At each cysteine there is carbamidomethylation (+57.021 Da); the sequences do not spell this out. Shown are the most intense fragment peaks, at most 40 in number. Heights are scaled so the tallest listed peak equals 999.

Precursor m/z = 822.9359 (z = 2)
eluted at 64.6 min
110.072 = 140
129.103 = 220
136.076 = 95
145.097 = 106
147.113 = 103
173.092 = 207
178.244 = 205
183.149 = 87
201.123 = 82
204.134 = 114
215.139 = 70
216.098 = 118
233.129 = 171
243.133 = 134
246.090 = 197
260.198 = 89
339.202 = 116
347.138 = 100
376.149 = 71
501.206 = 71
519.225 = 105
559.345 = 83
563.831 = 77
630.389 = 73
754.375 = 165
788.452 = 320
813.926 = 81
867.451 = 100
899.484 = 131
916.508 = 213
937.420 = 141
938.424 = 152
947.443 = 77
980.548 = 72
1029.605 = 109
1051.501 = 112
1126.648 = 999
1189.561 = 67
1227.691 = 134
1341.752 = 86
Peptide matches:
1. TAMNTPIQGTAADIIK (confidence 0.99)
Modifications: none | Molecular formula: C70H121N19O24S | Calculated mass: 1643.8553 Da | Mass error: +1.2 ppm | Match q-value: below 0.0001 | Neutral mass: 1643.857 Da
Peak identities:
m/z 129.103: y1-H2O
m/z 145.097: a2
m/z 147.113: y1
m/z 173.092: b2
m/z 216.098: int(NT)
m/z 246.090: int(MN)
m/z 260.198: y2
m/z 339.202: int(PIQ)
m/z 347.138: int(MNT)
m/z 519.225: b5
m/z 559.345: y5
m/z 563.831: y11++
m/z 630.389: y6
m/z 788.452: y8
m/z 813.926: parent-H2O++
m/z 899.484: y9-NH3
m/z 916.508: y9
m/z 1029.605: y10
m/z 1126.648: y11
m/z 1227.691: y12
m/z 1341.752: y13

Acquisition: Species: Moorella thermoacetica ATCC 39073. Sample details: strain: ATCC 39073. Protein digestion was performed with trypsin. Fragmentation: HCD; instrument: Orbitrap Fusion Lumos.